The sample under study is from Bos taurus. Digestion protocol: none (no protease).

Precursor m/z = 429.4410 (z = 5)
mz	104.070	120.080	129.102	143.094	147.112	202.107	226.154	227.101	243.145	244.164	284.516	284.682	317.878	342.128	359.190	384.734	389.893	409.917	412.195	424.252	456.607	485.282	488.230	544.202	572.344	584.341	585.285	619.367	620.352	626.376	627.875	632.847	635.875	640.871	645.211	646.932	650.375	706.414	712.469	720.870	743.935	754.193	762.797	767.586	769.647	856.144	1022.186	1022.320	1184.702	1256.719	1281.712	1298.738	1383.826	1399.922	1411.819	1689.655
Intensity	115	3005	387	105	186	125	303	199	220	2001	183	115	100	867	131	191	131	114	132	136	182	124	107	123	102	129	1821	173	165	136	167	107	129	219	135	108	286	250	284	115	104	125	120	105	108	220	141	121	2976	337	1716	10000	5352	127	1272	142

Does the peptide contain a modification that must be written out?
None to report.

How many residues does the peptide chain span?
Number of residues: 17.

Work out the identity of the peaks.
b10: 1298.738
a11: 1383.826
imm(F): 120.080
b9: 1184.702
y2: 244.164
y5: 585.285
b10-NH3: 1281.712
b11: 1411.819
int. PED: 342.128
y1-H2O: 129.102
y2-H2O: 226.154
b11++: 706.414
b10-H2O++: 640.871
int. PE: 227.101
y1: 147.112
y3: 359.190
b9-NH3++: 584.341
y4: 488.230

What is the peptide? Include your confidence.
RPRYKRLVDNIFPEDPK [firm]

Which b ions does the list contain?
b9, b10 and b11.

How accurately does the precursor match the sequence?
With a calculated m/z of 429.4412, the error comes to -0.6 ppm.